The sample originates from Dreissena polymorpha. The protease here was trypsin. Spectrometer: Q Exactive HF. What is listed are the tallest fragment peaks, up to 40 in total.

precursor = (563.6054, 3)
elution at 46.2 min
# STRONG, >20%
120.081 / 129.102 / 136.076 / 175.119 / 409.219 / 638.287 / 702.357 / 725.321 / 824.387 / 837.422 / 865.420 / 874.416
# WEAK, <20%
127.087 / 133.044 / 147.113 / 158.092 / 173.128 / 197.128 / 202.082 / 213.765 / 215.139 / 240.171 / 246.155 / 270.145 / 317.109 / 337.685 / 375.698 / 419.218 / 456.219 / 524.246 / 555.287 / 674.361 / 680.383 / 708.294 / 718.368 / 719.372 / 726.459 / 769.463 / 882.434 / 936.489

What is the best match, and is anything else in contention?
SPDRVFYVSNDYAR
Certainty: 0.99

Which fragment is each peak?
| m/z | ion |
|---|---|
| 136.076 | immonium Y |
| 725.321 | y6 |
| 865.420 | b7 |
| 702.357 | b6 |
| 120.081 | immonium F |
| 409.219 | y3 |
| 837.422 | a7 |
| 175.119 | y1 |
| 638.287 | y5 |
| 824.387 | y7 |
| 524.246 | y4 |
| 555.287 | b5 |
| 456.219 | b4 |
| 674.361 | a6 |
| 246.155 | y2 |
| 708.294 | y6-NH3 |
| 202.082 | int SN |
| 317.109 | int SND |
| 158.092 | y1-NH3 |

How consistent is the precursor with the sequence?
Using the theoretical m/z of 563.6058, one obtains an error of -0.6 ppm.

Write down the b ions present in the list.
b4, b5, b6 and b7.

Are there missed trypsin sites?
Missed sites: 1, after R4.